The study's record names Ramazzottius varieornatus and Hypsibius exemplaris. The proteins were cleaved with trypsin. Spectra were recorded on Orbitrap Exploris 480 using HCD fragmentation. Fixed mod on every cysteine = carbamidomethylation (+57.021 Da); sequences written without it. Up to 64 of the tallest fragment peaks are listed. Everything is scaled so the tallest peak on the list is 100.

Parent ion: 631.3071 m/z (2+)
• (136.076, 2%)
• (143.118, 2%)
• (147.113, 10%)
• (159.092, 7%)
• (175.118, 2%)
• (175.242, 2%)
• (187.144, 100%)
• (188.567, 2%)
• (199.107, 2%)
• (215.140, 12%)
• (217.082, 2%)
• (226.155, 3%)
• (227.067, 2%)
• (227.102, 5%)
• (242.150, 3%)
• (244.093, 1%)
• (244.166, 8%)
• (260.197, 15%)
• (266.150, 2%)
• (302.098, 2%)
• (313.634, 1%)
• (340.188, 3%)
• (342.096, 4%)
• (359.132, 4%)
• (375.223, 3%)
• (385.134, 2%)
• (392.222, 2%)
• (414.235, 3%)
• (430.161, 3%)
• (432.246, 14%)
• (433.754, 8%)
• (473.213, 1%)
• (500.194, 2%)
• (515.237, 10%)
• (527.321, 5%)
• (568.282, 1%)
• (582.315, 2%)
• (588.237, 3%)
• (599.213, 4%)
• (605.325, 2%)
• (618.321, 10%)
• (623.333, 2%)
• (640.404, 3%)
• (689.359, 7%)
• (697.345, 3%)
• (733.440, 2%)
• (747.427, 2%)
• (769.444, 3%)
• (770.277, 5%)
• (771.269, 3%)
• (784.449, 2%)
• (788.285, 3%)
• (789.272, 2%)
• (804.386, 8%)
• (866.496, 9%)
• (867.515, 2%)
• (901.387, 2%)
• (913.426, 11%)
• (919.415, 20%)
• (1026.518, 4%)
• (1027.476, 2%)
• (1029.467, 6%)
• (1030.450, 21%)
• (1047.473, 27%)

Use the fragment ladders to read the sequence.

Precursor m/z 631.3071 at 2+ works out to 1260.600 Da neutral mass.

y series | from C-terminus | start H2O + H+ (19.018):
y1 147.113: +128.095 = K
y2 260.197: +113.084 = L/I
y3 375.223: +115.026 = D
y4 432.246: +57.023 = G
y5 618.321: +186.075 = W
y6 689.359: +71.038 = A
y7 804.386: +115.027 = D
y8 919.415: +115.029 = D
y9 1047.473: +128.058 = Q
The gap from the last y ion to the whole peptide (MH+) is 214.13, which corresponds to a gap that fits L/I + T (order open)

Together the steps give <gap 214.13>QDDAWGDLK, with each open stretch written as its mass. Leu and Ile weigh the same, so both are written L.

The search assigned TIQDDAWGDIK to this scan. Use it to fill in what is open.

214.13 = TI (calculated 214.132)
The whole peptide comes to 1260.599 Da, against 1260.600 measured.

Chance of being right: 99%
Annotated peaks:
- y_1, 147.113
- y_2, 260.197
- y_3, 375.223
- y_4, 432.246
- y_5, 618.321
- y_6, 689.359
- y_7, 804.386
- y_8, 919.415
- y_9, 1047.473
- b_2, 215.140
- y_4-H2O, 414.235
- y_9-H2O, 1029.467
- y_9-NH3, 1030.450
- y_9-H2O++, 515.237
- a_2, 187.144
- int(IQ), 242.150
- int(QD), 244.093
- int(DDA), 302.098
- int(WGD), 359.132
- W immonium, 159.092